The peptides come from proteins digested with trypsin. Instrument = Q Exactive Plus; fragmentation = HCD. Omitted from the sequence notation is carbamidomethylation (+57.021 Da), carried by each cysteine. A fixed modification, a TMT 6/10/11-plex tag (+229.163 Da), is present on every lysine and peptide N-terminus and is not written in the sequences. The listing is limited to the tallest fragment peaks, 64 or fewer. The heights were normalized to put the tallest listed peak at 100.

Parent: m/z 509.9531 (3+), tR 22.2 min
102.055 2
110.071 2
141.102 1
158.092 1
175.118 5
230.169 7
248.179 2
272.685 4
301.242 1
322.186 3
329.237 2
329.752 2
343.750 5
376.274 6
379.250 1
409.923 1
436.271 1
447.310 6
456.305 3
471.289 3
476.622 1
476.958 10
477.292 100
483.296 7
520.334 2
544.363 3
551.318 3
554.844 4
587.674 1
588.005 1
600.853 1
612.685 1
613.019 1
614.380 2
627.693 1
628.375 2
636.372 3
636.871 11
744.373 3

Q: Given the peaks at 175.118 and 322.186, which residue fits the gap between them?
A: The distance between the peaks is 147.068, which fits the residue mass of phenylalanine (F), 147.068.

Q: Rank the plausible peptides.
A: VKPQQS[Phospho]FR
Estimated probability: 99%

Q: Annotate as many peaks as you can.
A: y1 = 175.118; y2 = 322.186; b1 = 329.237; b2++ = 343.750; b4++ = 456.305; b5++ = 520.334; y1-NH3 = 158.092; y6-H3PO4 = 744.373; y7-H3PO4++ = 551.318; b6-H3PO4++ = 554.844; b7-H3PO4++ = 628.375; a1 = 301.242; precursor-H3PO4+++ = 477.292; whole tag = 230.169

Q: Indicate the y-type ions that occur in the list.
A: y1 and y2.

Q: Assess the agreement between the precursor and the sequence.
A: By calculation the m/z is 509.9531, which means an error of -0.1 ppm.